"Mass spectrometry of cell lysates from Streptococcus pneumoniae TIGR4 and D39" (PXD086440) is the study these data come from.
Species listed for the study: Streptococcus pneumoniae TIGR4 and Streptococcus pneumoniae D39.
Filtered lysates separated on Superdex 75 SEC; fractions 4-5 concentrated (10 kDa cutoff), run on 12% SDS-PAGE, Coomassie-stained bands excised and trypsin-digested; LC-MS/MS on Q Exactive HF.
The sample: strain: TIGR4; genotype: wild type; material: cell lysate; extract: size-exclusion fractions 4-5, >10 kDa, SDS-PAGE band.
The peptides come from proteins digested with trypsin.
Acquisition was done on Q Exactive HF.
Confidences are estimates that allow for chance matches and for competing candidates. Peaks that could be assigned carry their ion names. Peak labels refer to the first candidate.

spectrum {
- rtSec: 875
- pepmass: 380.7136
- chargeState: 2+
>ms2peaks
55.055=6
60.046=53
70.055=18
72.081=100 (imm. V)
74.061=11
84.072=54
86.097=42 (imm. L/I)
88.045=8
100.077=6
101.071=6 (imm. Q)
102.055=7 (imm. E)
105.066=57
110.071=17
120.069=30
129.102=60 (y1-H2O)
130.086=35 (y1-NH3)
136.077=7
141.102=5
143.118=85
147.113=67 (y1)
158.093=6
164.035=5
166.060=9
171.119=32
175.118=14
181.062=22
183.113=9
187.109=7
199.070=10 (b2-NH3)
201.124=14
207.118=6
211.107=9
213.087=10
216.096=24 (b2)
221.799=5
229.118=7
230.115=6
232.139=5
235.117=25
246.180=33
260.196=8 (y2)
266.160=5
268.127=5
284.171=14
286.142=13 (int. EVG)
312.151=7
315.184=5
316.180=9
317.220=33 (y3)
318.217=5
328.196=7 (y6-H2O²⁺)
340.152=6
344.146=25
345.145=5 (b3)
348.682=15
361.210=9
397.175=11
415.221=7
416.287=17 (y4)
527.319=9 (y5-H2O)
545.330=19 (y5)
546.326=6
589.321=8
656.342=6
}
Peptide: SQEVGLK - firm
Modified residues: none | Chemical formula: C32H57N9O12 | Error: -0.0 ppm | Intensity explained: 39% | Bond coverage: 5 of 6 | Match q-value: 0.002 | From protein: Probable cation-transporting ATPase exp7 (exp7, P35597) | Protein's organism: Streptococcus pneumoniae | Measured neutral mass: 759.413 Da | Order not shown by the fragments: S1-Q2